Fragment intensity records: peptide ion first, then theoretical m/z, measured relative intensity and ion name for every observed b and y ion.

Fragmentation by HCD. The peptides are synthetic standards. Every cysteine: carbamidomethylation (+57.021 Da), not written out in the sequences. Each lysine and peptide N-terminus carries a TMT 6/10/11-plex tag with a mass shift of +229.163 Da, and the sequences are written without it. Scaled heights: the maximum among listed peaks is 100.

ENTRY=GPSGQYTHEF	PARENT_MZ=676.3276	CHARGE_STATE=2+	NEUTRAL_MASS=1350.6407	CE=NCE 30
166.086,"1" y1+
287.192,"4" b1+
295.129,"2" y2+
432.188,"31" y3+
471.276,"4" b3+
528.298,"4" b4+
529.267,"55" b8++
533.235,"8" y4+
593.788,"100" b9++
656.357,"29" b5+
696.299,"2" y5+
819.420,"26" b6+
920.468,"58" b7+
1057.526,"4" b8+
1065.464,"1" y9+
$$$$

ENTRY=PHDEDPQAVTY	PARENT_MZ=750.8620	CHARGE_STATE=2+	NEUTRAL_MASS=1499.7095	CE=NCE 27
182.081,"3" y1+
283.129,"12" y2+
412.193,"7" b5++
460.719,"5" b6++
464.282,"1" b2+
524.748,"77" b7++
560.267,"100" b8++
579.309,"4" b3+
609.801,"11" b9++
660.325,"10" b10++
678.346,"2" y6+
708.351,"3" b4+
823.378,"37" b5+
920.431,"3" b6+
1048.490,"11" b7+
1119.527,"17" b8+
1218.595,"13" b9+
$$$$

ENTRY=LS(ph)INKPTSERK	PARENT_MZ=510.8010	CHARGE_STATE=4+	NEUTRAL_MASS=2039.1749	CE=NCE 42
266.692,"75" y2++
331.213,"19" y3++
343.254,"63" b1+
374.729,"14" y4++
376.276,"100" y1+
425.253,"7" y5++
435.275,"23" y7+++
473.289,"30" y8+++
473.780,"97" y6++
510.984,"57" y9+++
532.377,"6" y2+
547.822,"32" b5++
709.430,"14" y8++
946.552,"19" y6+
$$$$

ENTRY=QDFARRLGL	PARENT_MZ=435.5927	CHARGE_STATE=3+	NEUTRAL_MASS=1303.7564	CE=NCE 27
120.081,"7" immonium F
132.102,"3" y1+
189.123,"3" y2+
358.229,"3" b1+
416.761,"100" y7++
424.235,"1" b5++
458.309,"2" y4+
473.256,"55" b2+
620.324,"2" b3+
$$$$